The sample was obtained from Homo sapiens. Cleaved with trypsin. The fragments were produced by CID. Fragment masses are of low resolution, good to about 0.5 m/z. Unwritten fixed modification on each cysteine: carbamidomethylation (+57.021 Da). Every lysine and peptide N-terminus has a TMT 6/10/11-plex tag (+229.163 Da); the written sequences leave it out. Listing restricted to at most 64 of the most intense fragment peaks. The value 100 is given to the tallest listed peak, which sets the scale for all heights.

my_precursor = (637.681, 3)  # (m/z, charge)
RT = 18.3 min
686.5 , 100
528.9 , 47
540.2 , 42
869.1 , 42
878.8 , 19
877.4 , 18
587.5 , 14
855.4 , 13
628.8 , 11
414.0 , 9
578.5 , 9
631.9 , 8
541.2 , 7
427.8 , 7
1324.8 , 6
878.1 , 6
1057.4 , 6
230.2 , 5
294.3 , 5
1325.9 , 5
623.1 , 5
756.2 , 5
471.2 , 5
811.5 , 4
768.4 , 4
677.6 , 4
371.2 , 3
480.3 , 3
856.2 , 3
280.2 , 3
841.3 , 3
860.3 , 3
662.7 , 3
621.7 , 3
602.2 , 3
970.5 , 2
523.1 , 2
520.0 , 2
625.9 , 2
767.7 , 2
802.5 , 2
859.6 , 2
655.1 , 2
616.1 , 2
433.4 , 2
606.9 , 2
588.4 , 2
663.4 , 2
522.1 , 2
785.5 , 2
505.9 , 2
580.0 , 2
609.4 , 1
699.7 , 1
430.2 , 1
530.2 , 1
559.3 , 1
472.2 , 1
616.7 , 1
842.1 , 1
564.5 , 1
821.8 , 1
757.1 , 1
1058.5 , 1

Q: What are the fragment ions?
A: b1++ = 294.3; b3++ = 371.2; b4++ = 427.8; b6++ = 528.9; y4+ = 540.2; y4+ 13C = 541.2; b7++ = 578.5; b1+ = 587.5; b1+ 13C = 588.4; b8++ = 628.8; precursor-H2O+++ = 631.9; y12++ = 662.7; b9-H2O++ = 677.6; b9++ = 686.5; y6+ = 756.2; y6+ 13C = 757.1; b11++ = 811.5; y7+ = 855.4; y7+ 13C = 856.2; b12++ = 869.1; y8+ = 970.5; y9+ = 1057.4; y9+ 13C = 1058.5; y12+ = 1324.8; y12+ 13C = 1325.9

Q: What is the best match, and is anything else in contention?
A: {"KPGISDVTDYSDR": 0.99}

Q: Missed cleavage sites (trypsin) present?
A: The peptide contains none.

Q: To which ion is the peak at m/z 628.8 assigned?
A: m/z 628.8 represents b8++, namely the first 8 residues (KPGISDVT), charge 2+.